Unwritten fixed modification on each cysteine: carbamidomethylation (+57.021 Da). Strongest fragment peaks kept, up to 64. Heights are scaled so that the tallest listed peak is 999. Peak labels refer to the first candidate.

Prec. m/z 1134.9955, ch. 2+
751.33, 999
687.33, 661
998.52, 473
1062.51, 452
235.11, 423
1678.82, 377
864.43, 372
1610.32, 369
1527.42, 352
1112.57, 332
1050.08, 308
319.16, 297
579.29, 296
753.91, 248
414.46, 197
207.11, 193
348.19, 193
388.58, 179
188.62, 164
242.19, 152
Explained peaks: {"y3 +GDK": 319.16, "y5 +M(ox)I": 579.29, "y7 +GD": 751.33, "y8 +I": 864.43, "y10 +PT": 1062.51, "b2 +AY": 235.11, "b3 +L": 348.19, "y7-CH4SO": 687.33, "y10-CH4SO": 998.52, "y11-CH4SO": 1112.57, "a2": 207.11}
Candidates:
1. AYLENEEEDNPTIGDM(ox)IGDK, strong, 90%
Formula: C94H145N23O40S
Precursor error: +1.1 ppm
Intensity explained: 67%
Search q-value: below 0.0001
Order taken from the database: A1-Y2, E4-N10, P11-T12, G14-D15, M16-I17, G18-K20

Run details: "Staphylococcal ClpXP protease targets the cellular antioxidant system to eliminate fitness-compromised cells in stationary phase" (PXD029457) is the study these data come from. Taxonomy: Staphylococcus aureus. 100 µg protein reduced (DTT), alkylated (iodoacetamide), trypsin digested, C18 cleaned; 500 ng on 50 cm PepMap C18 nanoLC, 155 min gradient; Orbitrap Fusion Lumos DDA, HCD, MS1 120k, MS2 30k. Proteins were cut into peptides with trypsin. Note that the instrument was Orbitrap Fusion Lumos.